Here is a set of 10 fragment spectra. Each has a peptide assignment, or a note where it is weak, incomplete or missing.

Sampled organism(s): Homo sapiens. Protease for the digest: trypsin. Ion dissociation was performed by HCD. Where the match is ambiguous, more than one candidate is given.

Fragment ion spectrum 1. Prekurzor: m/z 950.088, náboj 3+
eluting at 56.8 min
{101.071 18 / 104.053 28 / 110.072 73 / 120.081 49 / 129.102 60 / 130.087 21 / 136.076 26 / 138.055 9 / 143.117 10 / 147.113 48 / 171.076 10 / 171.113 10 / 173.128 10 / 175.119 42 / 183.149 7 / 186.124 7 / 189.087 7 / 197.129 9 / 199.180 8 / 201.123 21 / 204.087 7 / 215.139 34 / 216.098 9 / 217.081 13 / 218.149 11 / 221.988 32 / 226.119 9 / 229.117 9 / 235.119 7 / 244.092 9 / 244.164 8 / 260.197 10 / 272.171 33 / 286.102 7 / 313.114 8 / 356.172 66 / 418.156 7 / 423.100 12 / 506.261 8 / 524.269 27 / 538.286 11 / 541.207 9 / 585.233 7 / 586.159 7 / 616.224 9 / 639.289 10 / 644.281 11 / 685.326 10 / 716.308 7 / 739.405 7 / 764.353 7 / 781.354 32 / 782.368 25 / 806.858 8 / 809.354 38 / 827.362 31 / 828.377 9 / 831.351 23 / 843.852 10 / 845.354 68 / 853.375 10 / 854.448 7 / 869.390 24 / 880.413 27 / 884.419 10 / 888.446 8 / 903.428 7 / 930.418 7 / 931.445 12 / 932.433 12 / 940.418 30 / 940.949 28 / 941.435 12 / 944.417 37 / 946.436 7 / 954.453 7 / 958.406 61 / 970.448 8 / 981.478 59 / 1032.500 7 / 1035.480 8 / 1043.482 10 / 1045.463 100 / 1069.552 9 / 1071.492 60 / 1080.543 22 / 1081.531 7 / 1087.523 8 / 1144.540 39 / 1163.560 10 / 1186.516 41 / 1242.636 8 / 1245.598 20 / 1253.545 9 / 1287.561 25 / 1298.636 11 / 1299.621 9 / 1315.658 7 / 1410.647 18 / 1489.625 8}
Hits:
1) FAHPADSTMIDTSDNTVTVC(cam)M(ox)DYIK | 99%
PTMs: carbamidomethylation on C20 and oxidation on M21
Chemical formula: C120H186N30O44S3
Neutral mass: 2847.242 Da
Order not fixed by the main ion series: F1-H3, P4-A5, S7-T8, S13-D14, D22-Y23
Peaks accounted for:
1045.463 → y8
110.072 → immonium H
845.354 → y6
356.172 → b3
958.406 → b9
129.102 → y1-H2O
1071.492 → b10
120.081 → immonium F
147.113 → y1
1186.516 → b11
1144.540 → y9
809.354 → b8-H2O
944.417 → y7
781.354 → y13++
827.362 → b8
104.053 → immonium M
524.269 → b5
136.076 → immonium Y
1287.561 → b12
1080.543 → y9-CH4SO
130.087 → y1-NH3
201.123 → int. TV
1245.598 → y10
1410.647 → y12-CH4SO
217.081 → int. DT
423.100 → int. C(cam)M(ox)D
538.286 → y4
644.281 → b12++
685.326 → y5
843.852 → b16-H2O++
173.128 → int. TV-CO
171.076 → int. ST-H2O
639.289 → b6
260.197 → y2
216.098 → int. NT
229.117 → int. ID
1489.625 → b14
930.418 → a9
586.159 → int. C(cam)M(ox)DY
235.119 → int. HP
418.156 → int. TSDN
189.087 → int. ST

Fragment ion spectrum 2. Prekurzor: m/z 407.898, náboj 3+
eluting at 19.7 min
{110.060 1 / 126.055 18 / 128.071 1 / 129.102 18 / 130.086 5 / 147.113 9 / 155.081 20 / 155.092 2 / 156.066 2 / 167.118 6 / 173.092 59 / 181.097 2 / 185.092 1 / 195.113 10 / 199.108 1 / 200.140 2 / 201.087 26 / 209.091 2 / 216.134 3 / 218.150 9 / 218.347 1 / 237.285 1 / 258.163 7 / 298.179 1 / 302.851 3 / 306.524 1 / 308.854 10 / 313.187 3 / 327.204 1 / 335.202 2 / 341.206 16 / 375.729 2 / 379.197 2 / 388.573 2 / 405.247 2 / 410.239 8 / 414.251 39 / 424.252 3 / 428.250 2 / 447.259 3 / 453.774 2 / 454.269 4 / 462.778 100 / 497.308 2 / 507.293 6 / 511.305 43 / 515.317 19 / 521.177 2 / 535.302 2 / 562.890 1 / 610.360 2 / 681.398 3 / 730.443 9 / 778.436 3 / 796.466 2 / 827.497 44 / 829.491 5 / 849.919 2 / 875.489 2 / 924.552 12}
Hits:
1) AEPPPSKPTVAK | 99%
PTMs: none
Chemical formula: C55H92N14O17
Neutral mass: 1220.672 Da
Order not fixed by the main ion series: A1-E2, S6-K7, P8-V10
Peaks accounted for:
462.778 → y9++
173.092 → a2
827.497 → y8
511.305 → y10++
414.251 → y8++
201.087 → b2
515.317 → y5
129.102 → y1-H2O
341.206 → y10+++
924.552 → y9
308.854 → y9+++
195.113 → int. PP
218.150 → y2
730.443 → y7
147.113 → y1
410.239 → int. PPSK
258.163 → y5++
507.293 → int. PPPSK
167.118 → int. PP-CO
130.086 → y1-NH3
454.269 → y9-NH3++
313.187 → int. PSK
216.134 → int. SK
379.197 → int. PPPS
405.247 → y8-H2O++
453.774 → y9-H2O++
200.140 → y2-H2O
497.308 → y5-H2O
181.097 → int. PT-H2O
327.204 → int. KPT
199.108 → int. PT
185.092 → int. PS

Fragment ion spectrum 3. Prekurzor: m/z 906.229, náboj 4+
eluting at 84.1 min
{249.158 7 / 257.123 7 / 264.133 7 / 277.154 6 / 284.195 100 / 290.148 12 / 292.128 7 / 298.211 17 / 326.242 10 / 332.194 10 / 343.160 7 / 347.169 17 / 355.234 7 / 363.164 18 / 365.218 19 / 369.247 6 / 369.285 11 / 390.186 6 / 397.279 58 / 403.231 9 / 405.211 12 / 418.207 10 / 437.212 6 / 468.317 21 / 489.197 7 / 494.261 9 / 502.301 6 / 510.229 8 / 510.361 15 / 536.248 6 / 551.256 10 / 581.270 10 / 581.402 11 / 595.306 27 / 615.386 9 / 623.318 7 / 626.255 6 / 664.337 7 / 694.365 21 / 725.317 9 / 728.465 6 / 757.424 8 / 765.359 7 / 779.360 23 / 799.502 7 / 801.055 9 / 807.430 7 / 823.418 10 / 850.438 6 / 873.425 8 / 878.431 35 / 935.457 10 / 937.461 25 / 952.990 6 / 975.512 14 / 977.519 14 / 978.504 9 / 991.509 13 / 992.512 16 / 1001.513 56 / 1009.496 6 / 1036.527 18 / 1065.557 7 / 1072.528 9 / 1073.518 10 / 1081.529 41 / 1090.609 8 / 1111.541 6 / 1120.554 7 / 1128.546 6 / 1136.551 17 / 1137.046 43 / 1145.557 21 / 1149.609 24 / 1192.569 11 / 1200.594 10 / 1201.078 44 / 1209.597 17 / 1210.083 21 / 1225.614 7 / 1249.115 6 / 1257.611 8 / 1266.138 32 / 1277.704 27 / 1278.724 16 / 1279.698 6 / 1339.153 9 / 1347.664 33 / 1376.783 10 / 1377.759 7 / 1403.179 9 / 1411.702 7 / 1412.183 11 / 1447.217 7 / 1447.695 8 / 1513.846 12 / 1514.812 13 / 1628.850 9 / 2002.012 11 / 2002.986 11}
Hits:
1) ALVLIAFAQYLQQC(cam)PFEDHVKLVNEVTEFAK via the M+1 peak | 90%
PTMs: carbamidomethylation on C14
Chemical formula: C168H258N40O47S
Neutral mass: 3620.887 Da (M+1 peak)
Order not fixed by the main ion series: A1-V3, F16-E17, F29-K31
Peaks accounted for:
284.195 → b3
397.279 → b4
1001.513 → y17++
1201.078 → y20-NH3++
1137.046 → y19-NH3++
1081.529 → y18++
1347.664 → y22++
1266.138 → y21++
1277.704 → y11
595.306 → y5
937.461 → y8
1149.609 → y10
1145.557 → y19++
694.365 → y6
365.218 → y3
363.164 → int. AQY
1036.527 → y9
298.211 → int. LIA
1136.551 → y19-H2O++
1209.597 → y20++
347.169 → int. FAQ
992.512 → y17-H2O++
510.361 → b5
1513.846 → y13
405.211 → int. QYL
290.148 → int. AFA
581.402 → b6
2002.012 → y17
369.285 → a4
326.242 → int. LVL
332.194 → int. IAF
823.418 → y7
1200.594 → y20-H2O++
1376.783 → y12
418.207 → int. AFAQ
1403.179 → y23-NH3++
1339.153 → y22-NH3++
494.261 → y4
1628.850 → y14
403.231 → int. IAFA
1072.528 → y18-H2O++
1257.611 → y21-NH3++
1090.609 → b10
757.424 → y13++
510.229 → int. FAQY
343.160 → int. VNE
1411.702 → y23++
1447.217 → y24++
489.197 → int. PFED
799.502 → b8
249.158 → int. YL-CO
257.123 → int. QQ
292.128 → int. QY
264.133 → int. QY-CO
626.255 → int. PFEDH
277.154 → int. YL
952.990 → y16++
728.465 → b7

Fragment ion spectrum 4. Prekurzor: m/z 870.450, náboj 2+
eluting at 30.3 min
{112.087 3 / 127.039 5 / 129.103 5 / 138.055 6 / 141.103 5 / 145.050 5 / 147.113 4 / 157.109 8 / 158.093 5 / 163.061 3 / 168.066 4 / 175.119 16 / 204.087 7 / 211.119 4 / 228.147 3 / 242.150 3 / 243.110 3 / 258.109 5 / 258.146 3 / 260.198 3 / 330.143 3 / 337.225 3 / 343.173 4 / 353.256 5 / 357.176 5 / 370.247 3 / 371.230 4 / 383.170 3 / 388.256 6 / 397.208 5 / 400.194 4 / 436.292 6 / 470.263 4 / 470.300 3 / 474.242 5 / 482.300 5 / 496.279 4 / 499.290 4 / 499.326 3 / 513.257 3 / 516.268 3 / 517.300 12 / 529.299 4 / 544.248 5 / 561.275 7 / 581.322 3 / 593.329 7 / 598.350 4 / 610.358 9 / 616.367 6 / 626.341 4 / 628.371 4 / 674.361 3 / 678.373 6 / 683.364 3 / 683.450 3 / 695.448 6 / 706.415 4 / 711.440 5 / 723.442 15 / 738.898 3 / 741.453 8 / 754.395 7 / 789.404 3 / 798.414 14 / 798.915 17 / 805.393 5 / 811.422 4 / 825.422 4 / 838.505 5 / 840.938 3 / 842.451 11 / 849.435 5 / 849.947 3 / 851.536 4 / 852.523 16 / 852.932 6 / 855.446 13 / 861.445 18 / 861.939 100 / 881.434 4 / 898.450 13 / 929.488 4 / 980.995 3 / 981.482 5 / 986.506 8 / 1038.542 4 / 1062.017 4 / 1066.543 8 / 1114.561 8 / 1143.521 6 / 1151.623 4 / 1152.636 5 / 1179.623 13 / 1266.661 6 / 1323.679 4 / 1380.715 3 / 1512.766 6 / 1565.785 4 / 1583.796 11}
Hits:
1) RAGGGGGLGAGSPALSGGQGR | 99%
PTMs: none
Chemical formula: C69H118N28O25
Neutral mass: 1738.885 Da
Order not fixed by the main ion series: P13-A14, Q19-G20
Peaks accounted for:
861.939 → parent-NH3++
861.445 → parent-H2O++
175.119 → y1
898.450 → b12
1179.623 → b15
842.451 → y9
1583.796 → y20
1066.543 → b14
986.506 → y11
157.109 → y1-H2O
1114.561 → y13
754.395 → b10
561.275 → y6
1266.661 → b16
1512.766 → y19
544.248 → y6-NH3
397.208 → b11-H2O++
474.242 → y5
158.093 → y1-NH3
211.119 → b2-NH3
825.422 → y9-NH3
1565.785 → b20
1323.679 → b17
811.422 → b11
1038.542 → a14
400.194 → y4-NH3
881.434 → b12-NH3
626.341 → b8
929.488 → y10
343.173 → y3-NH3
683.364 → b9
112.087 → immonium R-NH3
674.361 → y7
258.146 → int. LSG
243.110 → int. GGQ
513.257 → b7
228.147 → b2
242.150 → int. LGA
1380.715 → b18
330.143 → int. SGGQ

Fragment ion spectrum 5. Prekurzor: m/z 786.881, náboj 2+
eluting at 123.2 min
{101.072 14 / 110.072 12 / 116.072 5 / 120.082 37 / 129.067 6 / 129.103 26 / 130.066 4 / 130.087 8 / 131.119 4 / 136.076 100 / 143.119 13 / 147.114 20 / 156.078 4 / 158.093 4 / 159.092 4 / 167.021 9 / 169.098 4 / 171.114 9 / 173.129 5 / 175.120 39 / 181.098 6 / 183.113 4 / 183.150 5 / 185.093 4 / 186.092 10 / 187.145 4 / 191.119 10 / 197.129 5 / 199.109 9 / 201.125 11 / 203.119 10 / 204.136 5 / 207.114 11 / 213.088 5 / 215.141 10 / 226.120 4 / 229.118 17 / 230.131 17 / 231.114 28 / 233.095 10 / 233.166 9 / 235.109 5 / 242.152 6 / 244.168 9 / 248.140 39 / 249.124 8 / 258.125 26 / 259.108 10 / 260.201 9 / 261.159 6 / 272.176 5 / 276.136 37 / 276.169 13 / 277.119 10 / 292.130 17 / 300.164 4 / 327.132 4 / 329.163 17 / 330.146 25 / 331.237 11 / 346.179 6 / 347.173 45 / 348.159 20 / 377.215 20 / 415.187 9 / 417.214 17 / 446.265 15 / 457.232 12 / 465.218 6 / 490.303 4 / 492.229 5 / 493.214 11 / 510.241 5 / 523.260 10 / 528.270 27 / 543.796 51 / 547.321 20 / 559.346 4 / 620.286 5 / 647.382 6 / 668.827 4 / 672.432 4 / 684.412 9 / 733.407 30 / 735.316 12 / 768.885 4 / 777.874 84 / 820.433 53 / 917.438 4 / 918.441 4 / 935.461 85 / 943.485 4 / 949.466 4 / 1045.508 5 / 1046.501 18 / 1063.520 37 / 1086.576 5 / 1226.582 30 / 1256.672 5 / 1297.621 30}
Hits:
1) QFAYQN(deam)SWGLTTR | 99%
PTMs: deamidation on N6
Chemical formula: C71H101N19O22
Neutral mass: 1571.747 Da
Order not fixed by the main ion series: Q1-F2
Peaks accounted for:
136.076 → immonium Y
935.461 → y8
777.874 → parent-H2O++
820.433 → y7
347.173 → b3
175.120 → y1
248.140 → a2
1063.520 → y9
276.136 → b2
120.082 → immonium F
733.407 → y6
1297.621 → y11
1226.582 → y10
258.125 → b2-H2O
330.146 → b3-NH3
377.215 → y3
547.321 → y5
1046.501 → y9-NH3
292.130 → int. YQ
329.163 → b3-H2O
101.072 → a1
143.119 → int. GL-CO
276.169 → y2
735.316 → b6-H2O
493.214 → b4-NH3
207.114 → int. AY-CO
523.260 → y9-H2O++
215.141 → int. LT
259.108 → b2-NH3
171.114 → int. GL
1045.508 → y9-H2O
620.286 → b5-H2O
492.229 → b4-H2O
197.129 → int. LT-H2O
510.241 → b4
235.109 → int. AY
918.441 → y8-NH3
159.092 → immonium W
187.145 → int. LT-CO
158.093 → y1-NH3
490.303 → y4

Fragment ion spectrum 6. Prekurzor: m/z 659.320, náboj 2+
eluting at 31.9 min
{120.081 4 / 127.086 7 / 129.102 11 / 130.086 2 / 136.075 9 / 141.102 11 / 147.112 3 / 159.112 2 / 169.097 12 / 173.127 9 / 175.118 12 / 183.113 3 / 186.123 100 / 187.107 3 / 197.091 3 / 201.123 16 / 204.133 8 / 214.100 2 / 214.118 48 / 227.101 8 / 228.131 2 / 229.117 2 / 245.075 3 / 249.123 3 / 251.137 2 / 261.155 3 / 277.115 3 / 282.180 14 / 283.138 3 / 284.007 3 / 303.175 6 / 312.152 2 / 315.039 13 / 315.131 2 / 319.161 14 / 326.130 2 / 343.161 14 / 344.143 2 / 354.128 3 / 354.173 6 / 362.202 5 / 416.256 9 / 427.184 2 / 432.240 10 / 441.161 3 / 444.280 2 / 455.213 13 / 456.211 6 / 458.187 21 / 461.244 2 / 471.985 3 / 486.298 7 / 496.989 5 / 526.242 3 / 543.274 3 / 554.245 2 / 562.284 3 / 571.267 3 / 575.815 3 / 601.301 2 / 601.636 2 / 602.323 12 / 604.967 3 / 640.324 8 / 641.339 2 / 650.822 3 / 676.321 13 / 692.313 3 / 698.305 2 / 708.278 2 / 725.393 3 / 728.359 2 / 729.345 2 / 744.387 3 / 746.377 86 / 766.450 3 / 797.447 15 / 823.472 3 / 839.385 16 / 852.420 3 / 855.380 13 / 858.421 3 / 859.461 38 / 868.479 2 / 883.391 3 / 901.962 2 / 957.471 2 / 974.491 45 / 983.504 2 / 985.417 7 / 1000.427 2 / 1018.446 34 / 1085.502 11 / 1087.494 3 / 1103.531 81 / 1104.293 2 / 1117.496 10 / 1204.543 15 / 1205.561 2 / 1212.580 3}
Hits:
1) NVEDLSGGELQR via the M+1 peak | 90%
PTMs: none
Chemical formula: C53H89N17O22
Neutral mass: 1316.625 Da (M+1 peak)
Order not fixed by the main ion series: N1-V2, S6-G7, G8-E9
Peaks accounted for:
186.123 → a2
746.377 → y7
1103.531 → y10
214.118 → b2
974.491 → y9
859.461 → y8
458.187 → b4
201.123 → int. LS
343.161 → b3
602.323 → y5
175.118 → y1
416.256 → y3
173.127 → int. LS-CO
303.175 → y2
245.075 → int. ED
543.274 → a5
571.267 → b5
183.113 → int. LS-H2O
441.161 → b4-NH3
197.091 → b2-NH3
229.117 → int. VE
641.339 → y6-H2O
554.245 → b5-NH3
729.345 → y7-NH3
326.130 → b3-NH3
344.143 → int. VED
728.359 → y7-H2O

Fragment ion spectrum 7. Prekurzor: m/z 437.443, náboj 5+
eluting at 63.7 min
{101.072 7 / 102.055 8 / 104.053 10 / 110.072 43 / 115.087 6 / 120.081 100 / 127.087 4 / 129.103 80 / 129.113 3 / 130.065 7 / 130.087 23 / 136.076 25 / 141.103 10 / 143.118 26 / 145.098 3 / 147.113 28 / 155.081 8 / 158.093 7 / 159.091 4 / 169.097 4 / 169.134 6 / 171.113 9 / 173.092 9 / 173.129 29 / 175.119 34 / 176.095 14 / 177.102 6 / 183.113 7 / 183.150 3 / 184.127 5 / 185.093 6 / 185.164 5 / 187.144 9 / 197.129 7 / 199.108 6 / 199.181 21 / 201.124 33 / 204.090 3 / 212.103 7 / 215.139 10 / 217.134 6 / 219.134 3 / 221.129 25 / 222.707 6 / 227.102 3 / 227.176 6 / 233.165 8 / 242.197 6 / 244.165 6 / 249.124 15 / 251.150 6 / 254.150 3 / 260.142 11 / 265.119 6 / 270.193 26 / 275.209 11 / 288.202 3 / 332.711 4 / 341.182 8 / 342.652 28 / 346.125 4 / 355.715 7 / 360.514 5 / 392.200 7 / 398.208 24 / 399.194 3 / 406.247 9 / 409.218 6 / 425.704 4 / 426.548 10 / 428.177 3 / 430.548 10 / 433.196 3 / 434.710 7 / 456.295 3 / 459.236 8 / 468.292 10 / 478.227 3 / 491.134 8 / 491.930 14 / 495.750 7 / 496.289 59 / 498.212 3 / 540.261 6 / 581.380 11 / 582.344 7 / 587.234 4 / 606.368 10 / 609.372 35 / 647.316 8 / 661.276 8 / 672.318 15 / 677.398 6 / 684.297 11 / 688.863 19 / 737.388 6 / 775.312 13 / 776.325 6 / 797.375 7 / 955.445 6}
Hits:
1) RLPELTPAERDDLASIMKK | 99%
PTMs: none
Chemical formula: C94H163N27O30S
Neutral mass: 2182.179 Da
Order not fixed by the main ion series: R1-L2, A8-L13, S15-I16
Peaks accounted for:
129.103 → y1-H2O
496.289 → b4
609.372 → b5
175.119 → b3-H2O++
147.113 → y1
270.193 → b2
130.087 → y1-NH3
688.863 → y12++
491.930 → y13+++
684.297 → int. PAERDD
581.380 → a5
275.209 → y2
104.053 → immonium M
606.368 → y5
468.292 → a4
406.247 → y3
102.055 → immonium E
355.715 → b6++
242.197 → a2
737.388 → y13++
677.398 → y6
184.127 → b3++
127.087 → b2-NH3++
129.113 → a1

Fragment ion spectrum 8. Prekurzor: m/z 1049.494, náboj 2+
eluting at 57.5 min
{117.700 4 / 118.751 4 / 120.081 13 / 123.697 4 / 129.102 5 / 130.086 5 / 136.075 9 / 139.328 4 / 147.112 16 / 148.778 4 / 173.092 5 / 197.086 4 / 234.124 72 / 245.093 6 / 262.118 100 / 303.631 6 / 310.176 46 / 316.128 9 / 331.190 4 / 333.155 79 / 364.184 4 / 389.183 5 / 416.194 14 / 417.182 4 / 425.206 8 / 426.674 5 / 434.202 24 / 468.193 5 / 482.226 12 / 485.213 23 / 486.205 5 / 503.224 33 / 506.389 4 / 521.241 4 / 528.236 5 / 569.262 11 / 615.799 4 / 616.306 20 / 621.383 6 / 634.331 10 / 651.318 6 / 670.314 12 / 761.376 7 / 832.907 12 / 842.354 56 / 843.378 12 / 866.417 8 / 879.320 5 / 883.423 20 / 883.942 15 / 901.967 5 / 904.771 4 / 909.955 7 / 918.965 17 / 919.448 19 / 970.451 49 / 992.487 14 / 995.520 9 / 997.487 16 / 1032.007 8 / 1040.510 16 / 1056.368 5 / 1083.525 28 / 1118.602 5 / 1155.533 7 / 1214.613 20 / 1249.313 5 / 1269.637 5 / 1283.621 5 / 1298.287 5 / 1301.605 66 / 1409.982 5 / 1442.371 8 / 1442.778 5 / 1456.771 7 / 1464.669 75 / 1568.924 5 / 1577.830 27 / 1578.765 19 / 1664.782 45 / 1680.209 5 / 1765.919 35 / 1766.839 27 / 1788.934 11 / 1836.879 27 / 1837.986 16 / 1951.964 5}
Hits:
1) NFATSLYSMIKGDTSGDYK | 99%
PTMs: none
Chemical formula: C92H140N22O32S
Neutral mass: 2096.973 Da
Order not fixed by the main ion series: S8-M9, G12-D13
Peaks accounted for:
262.118 → b2
333.155 → b3
1464.669 → y13
234.124 → a2
1301.605 → y12
842.354 → y8
970.451 → y9
310.176 → y2
1664.782 → y15
503.224 → b5-H2O
1083.525 → y10
1836.879 → y17
434.202 → b4
883.423 → y16++
616.306 → b6-H2O
147.112 → y1
992.487 → y18++
416.194 → b4-H2O
120.081 → immonium F
670.314 → y6
832.907 → y15++
482.226 → y4
569.262 → y5
634.331 → b6
136.075 → immonium Y
316.128 → b3-NH3
866.417 → b8-H2O
425.206 → y3
651.318 → y12++
245.093 → b2-NH3
130.086 → y1-NH3
173.092 → int. AT
129.102 → y1-H2O
417.182 → b4-NH3
521.241 → b5

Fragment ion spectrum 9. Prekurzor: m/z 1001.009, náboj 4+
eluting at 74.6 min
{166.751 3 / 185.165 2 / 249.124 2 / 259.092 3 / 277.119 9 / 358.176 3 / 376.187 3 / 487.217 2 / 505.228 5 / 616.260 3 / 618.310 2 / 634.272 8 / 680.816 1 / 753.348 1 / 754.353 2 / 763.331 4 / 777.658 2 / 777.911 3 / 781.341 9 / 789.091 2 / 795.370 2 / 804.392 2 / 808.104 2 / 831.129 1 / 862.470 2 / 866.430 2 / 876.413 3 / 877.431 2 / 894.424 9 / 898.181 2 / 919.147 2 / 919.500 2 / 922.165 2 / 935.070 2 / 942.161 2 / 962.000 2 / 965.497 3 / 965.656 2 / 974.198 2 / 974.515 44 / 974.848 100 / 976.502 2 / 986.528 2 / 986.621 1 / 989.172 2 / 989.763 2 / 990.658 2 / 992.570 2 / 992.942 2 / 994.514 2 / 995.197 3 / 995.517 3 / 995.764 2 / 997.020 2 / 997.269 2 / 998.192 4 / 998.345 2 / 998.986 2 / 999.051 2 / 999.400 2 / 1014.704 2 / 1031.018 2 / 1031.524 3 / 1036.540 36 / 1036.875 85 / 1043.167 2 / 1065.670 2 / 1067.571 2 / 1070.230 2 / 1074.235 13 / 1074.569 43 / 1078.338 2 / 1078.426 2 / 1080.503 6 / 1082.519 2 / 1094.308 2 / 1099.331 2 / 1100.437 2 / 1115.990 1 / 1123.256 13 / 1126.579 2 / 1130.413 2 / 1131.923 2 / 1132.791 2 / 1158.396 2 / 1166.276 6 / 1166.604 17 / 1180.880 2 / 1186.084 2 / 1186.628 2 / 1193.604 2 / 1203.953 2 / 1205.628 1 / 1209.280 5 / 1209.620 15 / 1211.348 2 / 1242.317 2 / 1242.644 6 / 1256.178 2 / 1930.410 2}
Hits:
1) EFVEEFIWPAIQSSALYEDRYLLGTSLARPC(cam)IAR | 60%
Neutral mass: 4000.007 Da
Peaks accounted for:
974.848 → y26+++ iso1
1036.875 → y27+++ iso1
974.515 → y26+++
1074.569 → y28+++ iso1
1036.540 → y27+++
1166.604 → y30+++ iso1
1209.620 → y31+++ iso1
1074.235 → y28+++
1123.256 → y29+++
781.341 → b6
894.424 → b7
277.119 → b2
634.272 → b5
1080.503 → b8
1166.276 → y30+++
1242.644 → y32+++ iso1
1209.280 → y31+++
505.228 → b4
763.331 → b6-H2O
358.176 → b3-H2O
876.413 → b7-H2O
376.187 → b3
616.260 → b5-H2O
866.430 → a7
487.217 → b4-H2O
942.161 → y25+++
249.124 → a2
1242.317 → y32+++
753.348 → a6

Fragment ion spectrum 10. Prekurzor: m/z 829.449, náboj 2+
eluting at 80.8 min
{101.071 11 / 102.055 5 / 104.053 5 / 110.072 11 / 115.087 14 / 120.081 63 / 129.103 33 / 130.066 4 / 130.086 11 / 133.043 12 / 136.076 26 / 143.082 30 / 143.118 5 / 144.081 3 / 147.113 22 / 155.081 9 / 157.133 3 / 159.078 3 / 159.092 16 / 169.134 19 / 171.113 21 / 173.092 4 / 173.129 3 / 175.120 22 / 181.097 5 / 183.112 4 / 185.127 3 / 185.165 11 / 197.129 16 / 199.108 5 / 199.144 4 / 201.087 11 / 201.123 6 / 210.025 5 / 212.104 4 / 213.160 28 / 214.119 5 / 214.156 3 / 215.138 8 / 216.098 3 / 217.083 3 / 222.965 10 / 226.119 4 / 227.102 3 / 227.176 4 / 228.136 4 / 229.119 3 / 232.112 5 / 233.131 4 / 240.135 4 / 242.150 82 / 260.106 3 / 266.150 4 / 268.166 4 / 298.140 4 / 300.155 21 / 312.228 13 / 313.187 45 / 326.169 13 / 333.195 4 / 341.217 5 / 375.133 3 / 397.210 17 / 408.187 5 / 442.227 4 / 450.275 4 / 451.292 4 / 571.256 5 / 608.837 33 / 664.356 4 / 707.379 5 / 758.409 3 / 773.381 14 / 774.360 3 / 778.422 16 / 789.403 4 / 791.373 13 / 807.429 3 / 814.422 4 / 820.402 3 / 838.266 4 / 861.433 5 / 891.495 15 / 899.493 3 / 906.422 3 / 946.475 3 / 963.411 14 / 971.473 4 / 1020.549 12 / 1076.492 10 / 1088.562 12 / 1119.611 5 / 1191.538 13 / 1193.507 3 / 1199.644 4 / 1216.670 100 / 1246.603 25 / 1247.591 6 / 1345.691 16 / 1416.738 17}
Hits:
1) (carb)-VVAEPVELAQEFRK | 99%
PTMs: carbamylation on the N-terminus
Chemical formula: C74H120N20O23
Neutral mass: 1656.883 Da
Order not fixed by the main ion series: Q10-E11, F12-R13
Peaks accounted for:
1216.670 → y10
242.150 → b2
120.081 → immonium F
313.187 → b3
608.837 → y10++
129.103 → y1-H2O
143.082 → b1
147.113 → y1
171.113 → int. VA
300.155 → int. VAE
169.134 → int. PV-CO
397.210 → int. VAEP
1416.738 → y12
1345.691 → y11
197.129 → int. PV
778.422 → y6
891.495 → y7
115.087 → a1
326.169 → int. EPV
1020.549 → y8
201.087 → int. AE
130.086 → y1-NH3
101.071 → immonium Q
201.123 → int. VE-CO
102.055 → immonium E
1119.611 → y9
199.108 → int. EP-CO
143.118 → int. VA-CO
707.379 → y5
450.275 → y3
664.356 → y11-H2O++
442.227 → b4
173.092 → int. AE-CO
1199.644 → y10-NH3
298.140 → int. AEP
157.133 → int. LA-CO
214.156 → a2
227.102 → int. EP
229.119 → int. VE
758.409 → y13++
185.127 → int. LA